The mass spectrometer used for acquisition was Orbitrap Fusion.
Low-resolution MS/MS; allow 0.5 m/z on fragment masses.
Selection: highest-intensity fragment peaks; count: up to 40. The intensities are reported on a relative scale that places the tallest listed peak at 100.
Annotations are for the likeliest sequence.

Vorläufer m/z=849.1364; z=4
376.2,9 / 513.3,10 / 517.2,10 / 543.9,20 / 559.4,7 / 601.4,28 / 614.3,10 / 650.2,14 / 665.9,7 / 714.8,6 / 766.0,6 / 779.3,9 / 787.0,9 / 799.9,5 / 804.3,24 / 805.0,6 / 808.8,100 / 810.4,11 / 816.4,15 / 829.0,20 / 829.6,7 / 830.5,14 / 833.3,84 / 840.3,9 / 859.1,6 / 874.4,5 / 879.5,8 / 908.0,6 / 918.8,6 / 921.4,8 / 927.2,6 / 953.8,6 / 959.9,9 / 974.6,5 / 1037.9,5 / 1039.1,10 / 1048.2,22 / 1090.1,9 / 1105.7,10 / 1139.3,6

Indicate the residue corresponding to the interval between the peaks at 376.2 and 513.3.
gap=137.1; residue=histidine (H); residue mass=137.1

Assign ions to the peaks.
376.2 = y1, 513.3 = y2, 614.3 = y3, 874.4 = y5, 559.4 = y7²⁺, 918.8 = y14²⁺, 1048.2 = y16²⁺, 1105.7 = y17²⁺, 959.9 = y20³⁺, 517.2 = b3, 714.8 = b8²⁺, 779.3 = b9²⁺, 879.5 = b11²⁺, 1037.9 = b14²⁺, 1139.3 = b16²⁺, 1039.1 = y16-H2O²⁺, 927.2 = y20-H3PO4³⁺, 543.9 = b6-H3PO4²⁺, 601.4 = b7-H3PO4²⁺, 665.9 = b8-H3PO4²⁺, 766.0 = b10-H3PO4²⁺, 830.5 = b11-H3PO4²⁺, 859.1 = b12-H3PO4²⁺, 1090.1 = b16-H3PO4²⁺, 650.2 = b7²⁺ or y15-H2O³⁺

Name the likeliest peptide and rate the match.
1. (+229.16)-DGDEK(+229.16)T(+79.97)DEEAEGPYSDNEM(+15.99)LTHK(+229.16), near certain, 99%

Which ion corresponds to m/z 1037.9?
You are looking at b14²⁺ at m/z 1037.9, which corresponds to the first 14 residues (DGDEKTDEEAEGPY), charge 2+.

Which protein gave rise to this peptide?
Receptor expression-enhancing protein 3 (REEP3, Q6NUK4), residues 196 to 218.

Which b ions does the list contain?
b3, b8, b9, b11, b14 and b16.